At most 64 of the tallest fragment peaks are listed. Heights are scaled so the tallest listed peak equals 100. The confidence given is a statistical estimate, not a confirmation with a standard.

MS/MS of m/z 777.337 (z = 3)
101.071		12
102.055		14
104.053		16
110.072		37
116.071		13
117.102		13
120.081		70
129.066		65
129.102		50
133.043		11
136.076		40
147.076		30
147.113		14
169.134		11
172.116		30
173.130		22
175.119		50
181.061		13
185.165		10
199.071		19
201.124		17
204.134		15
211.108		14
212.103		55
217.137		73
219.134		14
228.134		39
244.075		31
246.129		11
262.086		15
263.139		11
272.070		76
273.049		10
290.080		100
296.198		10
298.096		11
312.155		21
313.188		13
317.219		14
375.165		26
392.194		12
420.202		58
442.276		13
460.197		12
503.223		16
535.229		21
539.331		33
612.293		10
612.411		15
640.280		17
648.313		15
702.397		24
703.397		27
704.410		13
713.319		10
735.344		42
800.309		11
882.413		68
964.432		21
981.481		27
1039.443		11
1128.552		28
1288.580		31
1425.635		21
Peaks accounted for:
290.08 b2+
272.07 b2-H2O+
120.08 imm F
882.41 y7+
420.20 y3+
212.10 internal PN
175.12 y1+
735.34 y6+
136.08 imm Y
110.07 imm H
1288.58 y10+
1128.55 y9+
981.48 y8+
375.17 a3+
173.13 internal SI-CO
535.23 y4+
1425.64 y11+
964.43 y15++
201.12 internal SI
640.28 internal PNYQH
104.05 imm M
503.22 internal PNYQ
648.31 y5+
262.09 a2+
102.06 a1+
101.07 imm Q
800.31 internal PNYQHC[+57.0215]
298.10 internal HC[+57.0215]
133.04 imm C(cam)
713.32 y11++
Leading candidate: EC[+57.0215]IPNYQHC[+57.0215]FVFSIDNMR
Assignment confidence: good
Calculated monoisotopic mass: 2329.0078 Da
Matched intensity: 57%
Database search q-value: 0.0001
From protein: Ribosome assembly factor mrt4 (mrt4, Q7S302)
Location: 32-49
Residues whose order the peaks leave open: E1-C2, P4-Q7, N16-M17

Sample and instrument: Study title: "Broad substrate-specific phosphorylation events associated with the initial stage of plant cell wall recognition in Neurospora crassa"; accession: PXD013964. Taxon: Neurospora crassa. The sample: strain: FGSC 2489; genotype: wild type; medium: Vogel's salts, pre-grown on 2% sucrose; treatment: glucomannodextrins; dose: 2 mM; time: 2 minute. Proteolytic enzyme: trypsin. MS instrument: Q Exactive.